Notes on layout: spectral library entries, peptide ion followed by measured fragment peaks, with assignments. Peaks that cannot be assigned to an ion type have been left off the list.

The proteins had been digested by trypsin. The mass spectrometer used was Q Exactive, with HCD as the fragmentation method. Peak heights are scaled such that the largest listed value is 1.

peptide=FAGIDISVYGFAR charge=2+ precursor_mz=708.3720
productMz: 120.081 I: 1.000 ion: Imm-F
productMz: 136.076 I: 0.587 ion: Imm-Y
productMz: 143.118 I: 0.360 ion: internal GI-CO
productMz: 158.092 I: 0.036 ion: y1-NH3
productMz: 171.113 I: 0.151 ion: internal GI
productMz: 175.119 I: 0.154 ion: y1
productMz: 187.108 I: 0.035 ion: internal SV
productMz: 191.118 I: 0.395 ion: a2
productMz: 201.123 I: 0.105 ion: internal IS
productMz: 219.113 I: 0.416 ion: b2
productMz: 229.118 I: 0.055 ion: internal ID
productMz: 242.149 I: 0.036 ion: internal AGI
productMz: 246.156 I: 0.043 ion: y2
productMz: 276.134 I: 0.486 ion: b3
productMz: 286.139 I: 0.132 ion: internal GID
productMz: 357.176 I: 0.105 ion: internal AGID
productMz: 450.245 I: 0.106 ion: y4
productMz: 504.246 I: 0.071 ion: b5
productMz: 596.282 I: 0.043 ion: y5-NH3
productMz: 613.309 I: 0.190 ion: y5
productMz: 712.377 I: 0.089 ion: y6
productMz: 799.408 I: 0.436 ion: y7
productMz: 912.493 I: 0.222 ion: y8
productMz: 1027.520 I: 0.384 ion: y9
productMz: 1197.625 I: 0.133 ion: y11
Posterior probability: 99%

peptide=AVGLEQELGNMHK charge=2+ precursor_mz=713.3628
productMz: 101.071 I: 0.056 ion: Imm-Q
productMz: 102.055 I: 0.086 ion: Imm-E
productMz: 110.072 I: 0.286 ion: Imm-H
productMz: 129.102 I: 0.168 ion: y1-H2O
productMz: 130.086 I: 0.088 ion: y1-NH3
productMz: 143.118 I: 1.000 ion: a2
productMz: 147.113 I: 0.171 ion: y1
productMz: 157.097 I: 0.032 ion: internal VG
productMz: 171.113 I: 0.583 ion: b2
productMz: 215.139 I: 0.068 ion: internal LE-CO
productMz: 228.134 I: 0.643 ion: b3
productMz: 240.098 I: 0.130 ion: internal EQ-H2O
productMz: 243.134 I: 0.054 ion: internal LE
productMz: 258.108 I: 0.117 ion: internal EQ
productMz: 266.161 I: 0.130 ion: y2-H2O
productMz: 269.106 I: 0.062 ion: internal MH
productMz: 270.182 I: 0.027 ion: internal VGL
productMz: 284.171 I: 0.217 ion: y2
productMz: 300.155 I: 0.092 ion: internal GLE
productMz: 313.223 I: 0.170 ion: a4
productMz: 341.218 I: 0.054 ion: b4
productMz: 371.192 I: 0.072 ion: internal LEQ
productMz: 415.211 I: 0.071 ion: y3
productMz: 440.171 I: 0.040 ion: internal GNMH
productMz: 442.265 I: 0.030 ion: a5
productMz: 470.223 I: 0.044 ion: y8-NH3++
productMz: 470.261 I: 0.029 ion: b5
productMz: 529.255 I: 0.068 ion: y4
productMz: 534.250 I: 0.081 ion: y9-H2O++
productMz: 586.276 I: 0.256 ion: y5
productMz: 628.308 I: 0.062 ion: y11++
productMz: 699.360 I: 0.177 ion: y6
productMz: 810.397 I: 0.060 ion: y7-H2O
productMz: 828.404 I: 0.117 ion: y7
productMz: 938.456 I: 0.043 ion: y8-H2O
productMz: 939.440 I: 0.133 ion: y8-NH3
productMz: 956.462 I: 0.080 ion: y8
productMz: 1067.495 I: 0.058 ion: y9-H2O
productMz: 1085.504 I: 0.150 ion: y9
productMz: 1255.609 I: 0.107 ion: y11
Posterior probability: 99%

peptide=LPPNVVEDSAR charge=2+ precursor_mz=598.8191
productMz: 84.045 I: 0.064 ion: Imm-E-H2O
productMz: 86.097 I: 0.543 ion: Imm-L/I
productMz: 158.092 I: 0.048 ion: y1-NH3
productMz: 175.119 I: 0.137 ion: y1
productMz: 183.149 I: 0.419 ion: a2
productMz: 211.144 I: 0.232 ion: b2
productMz: 212.103 I: 0.160 ion: internal PN
productMz: 214.119 I: 0.039 ion: internal NV
productMz: 309.156 I: 0.034 ion: internal PPN
productMz: 311.171 I: 0.087 ion: internal PNV
productMz: 333.188 I: 0.189 ion: y3
productMz: 408.224 I: 0.038 ion: internal PPNV
productMz: 448.215 I: 0.055 ion: y4
productMz: 493.749 I: 0.196 ion: y9++
productMz: 542.275 I: 1.000 ion: y10++
productMz: 577.257 I: 0.104 ion: y5
productMz: 676.325 I: 0.171 ion: y6
productMz: 775.394 I: 0.076 ion: y7
productMz: 889.437 I: 0.101 ion: y8
productMz: 986.489 I: 0.499 ion: y9
Posterior probability: 99%

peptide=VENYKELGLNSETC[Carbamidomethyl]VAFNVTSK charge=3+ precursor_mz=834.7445
productMz: 184.072 I: 0.078 ion: internal NS-H2O
productMz: 189.087 I: 0.068 ion: internal TS
productMz: 199.071 I: 0.075 ion: internal SE-H2O
productMz: 201.123 I: 0.692 ion: a2
productMz: 202.082 I: 0.142 ion: internal NS
productMz: 214.118 I: 0.086 ion: internal NV
productMz: 215.139 I: 0.067 ion: internal EL-CO
productMz: 216.134 I: 0.066 ion: y2-H2O
productMz: 217.082 I: 0.123 ion: internal SE
productMz: 226.082 I: 0.067 ion: internal EN-H2O
productMz: 228.134 I: 0.094 ion: internal LN
productMz: 229.118 I: 0.492 ion: b2
productMz: 232.111 I: 0.175 ion: internal C[Carbamidomethyl]V-CO
productMz: 234.145 I: 0.322 ion: y2
productMz: 240.134 I: 0.077 ion: internal KE-H2O
productMz: 243.134 I: 0.068 ion: internal EL
productMz: 244.093 I: 0.097 ion: internal EN
productMz: 250.118 I: 0.160 ion: internal NY-CO
productMz: 258.145 I: 0.096 ion: internal KE
productMz: 260.106 I: 0.110 ion: internal C[Carbamidomethyl]V
productMz: 262.085 I: 0.188 ion: internal TC[Carbamidomethyl]
productMz: 262.118 I: 0.144 ion: internal FN
productMz: 278.113 I: 0.090 ion: internal NY
productMz: 285.156 I: 0.103 ion: internal GLN
productMz: 315.166 I: 0.093 ion: a3
productMz: 331.144 I: 0.100 ion: internal C[Carbamidomethyl]VA
productMz: 333.156 I: 0.173 ion: internal AFN
productMz: 335.192 I: 0.646 ion: y3
productMz: 343.161 I: 0.316 ion: b3
productMz: 361.154 I: 0.087 ion: internal TC[Carbamidomethyl]V
productMz: 361.188 I: 0.069 ion: internal FNV
productMz: 432.222 I: 0.163 ion: internal VAFN
productMz: 433.243 I: 0.093 ion: y8++
productMz: 434.261 I: 0.207 ion: y4
productMz: 478.231 I: 0.130 ion: a4
productMz: 506.225 I: 0.126 ion: b4
productMz: 548.304 I: 0.314 ion: y5
productMz: 615.311 I: 0.073 ion: b11-H2O++
productMz: 695.372 I: 0.571 ion: y6
productMz: 745.351 I: 0.065 ion: b6-H2O
productMz: 763.360 I: 0.152 ion: b6
productMz: 766.409 I: 1.000 ion: y7
productMz: 865.477 I: 0.435 ion: y8
productMz: 876.448 I: 0.171 ion: b7
productMz: 933.469 I: 0.159 ion: b8
productMz: 1025.508 I: 0.354 ion: y9
productMz: 1046.553 I: 0.173 ion: b9
productMz: 1126.556 I: 0.365 ion: y10
productMz: 1160.597 I: 0.074 ion: b10
Posterior probability: 99%

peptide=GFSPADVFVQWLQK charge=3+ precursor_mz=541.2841
productMz: 120.081 I: 1.000 ion: Imm-F
productMz: 129.102 I: 0.087 ion: y1-H2O
productMz: 130.086 I: 0.082 ion: y1-NH3
productMz: 141.102 I: 0.059 ion: internal PA-CO
productMz: 147.113 I: 0.115 ion: y1
productMz: 157.097 I: 0.081 ion: internal SP-CO
productMz: 159.091 I: 0.134 ion: Imm-W
productMz: 169.097 I: 0.060 ion: internal PA
productMz: 177.102 I: 0.673 ion: a2
productMz: 185.092 I: 0.079 ion: internal SP
productMz: 205.097 I: 0.250 ion: b2
productMz: 219.149 I: 0.085 ion: internal VF-CO
productMz: 228.134 I: 0.098 ion: internal VQ
productMz: 238.118 I: 0.062 ion: internal SPA-H2O
productMz: 242.149 I: 0.058 ion: internal LQ
productMz: 247.144 I: 0.051 ion: internal VF
productMz: 256.129 I: 0.058 ion: internal SPA
productMz: 257.160 I: 0.120 ion: y2-H2O
productMz: 258.144 I: 0.220 ion: y2-NH3
productMz: 272.175 I: 0.041 ion: internal WL-CO
productMz: 275.171 I: 0.160 ion: y2
productMz: 284.124 I: 0.399 ion: internal PAD
productMz: 287.150 I: 0.028 ion: internal QW-CO
productMz: 292.129 I: 0.075 ion: b3
productMz: 300.170 I: 0.048 ion: internal WL
productMz: 315.145 I: 0.048 ion: internal QW
productMz: 362.171 I: 0.028 ion: internal DVF
productMz: 371.155 I: 0.188 ion: internal SPAD
productMz: 375.202 I: 0.048 ion: internal FVQ
productMz: 383.191 I: 0.092 ion: internal PADV
productMz: 388.255 I: 0.155 ion: y3
productMz: 414.213 I: 0.063 ion: internal VQW
productMz: 428.229 I: 0.096 ion: internal QWL
productMz: 530.261 I: 0.050 ion: internal PADVF
productMz: 557.235 I: 0.059 ion: b6-H2O
productMz: 561.281 I: 0.026 ion: internal FVQW
productMz: 574.334 I: 0.216 ion: y4
productMz: 656.303 I: 0.107 ion: b7-H2O
productMz: 674.309 I: 0.047 ion: b7
productMz: 685.366 I: 0.164 ion: y5-NH3
productMz: 702.392 I: 0.174 ion: y5
productMz: 801.461 I: 0.146 ion: y6
productMz: 803.370 I: 0.067 ion: b8-H2O
productMz: 948.528 I: 0.091 ion: y7
productMz: 1162.625 I: 0.031 ion: y9
Posterior probability: 99%